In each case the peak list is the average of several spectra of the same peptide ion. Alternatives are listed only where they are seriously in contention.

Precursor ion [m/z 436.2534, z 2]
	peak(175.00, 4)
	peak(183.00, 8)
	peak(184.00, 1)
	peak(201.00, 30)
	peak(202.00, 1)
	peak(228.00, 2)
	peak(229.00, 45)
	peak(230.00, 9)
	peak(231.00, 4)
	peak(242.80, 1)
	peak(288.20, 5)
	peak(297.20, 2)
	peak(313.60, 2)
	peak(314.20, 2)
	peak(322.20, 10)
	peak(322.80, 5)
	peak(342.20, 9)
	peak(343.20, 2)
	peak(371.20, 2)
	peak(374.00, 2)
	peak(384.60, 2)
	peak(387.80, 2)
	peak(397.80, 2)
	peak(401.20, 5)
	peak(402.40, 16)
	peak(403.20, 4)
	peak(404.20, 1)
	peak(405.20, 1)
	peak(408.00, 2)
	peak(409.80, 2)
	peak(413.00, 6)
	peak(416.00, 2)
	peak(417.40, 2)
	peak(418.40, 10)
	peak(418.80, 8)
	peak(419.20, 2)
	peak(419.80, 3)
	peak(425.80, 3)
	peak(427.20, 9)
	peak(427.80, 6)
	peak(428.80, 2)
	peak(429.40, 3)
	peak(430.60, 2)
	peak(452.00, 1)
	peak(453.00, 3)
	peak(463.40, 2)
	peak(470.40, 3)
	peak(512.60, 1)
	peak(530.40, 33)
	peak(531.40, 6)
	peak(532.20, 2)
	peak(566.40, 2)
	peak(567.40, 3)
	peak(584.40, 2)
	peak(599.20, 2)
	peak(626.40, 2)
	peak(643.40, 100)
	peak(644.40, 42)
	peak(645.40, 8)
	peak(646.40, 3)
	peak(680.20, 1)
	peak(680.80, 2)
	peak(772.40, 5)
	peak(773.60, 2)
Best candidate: VELQNLR
Chance of being right: 99%
Calculated monoisotopic mass: 870.4923 Da
Share of listed intensity explained: 71%
Bonds covered: 6 of 6
Order not fixed by the main ion series: none
Marked peaks:
y1	175.00
a2	201.00
b2	229.00
y2	288.20
y5^2	322.20
b3	342.20
y3	402.40
y3 13C	403.20
parent-18^2	427.20
b4	470.40
y4	530.40
y4 13C	531.40
b5-18	566.40
b5-17	567.40
b5	584.40
y5	643.40
y5 13C	644.40
y6	772.40
y6 13C	773.60

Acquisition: Species sampled: Danio rerio. MS/MS fragmentation: CID. Low-resolution MS/MS; allow 0.5 m/z on fragment masses.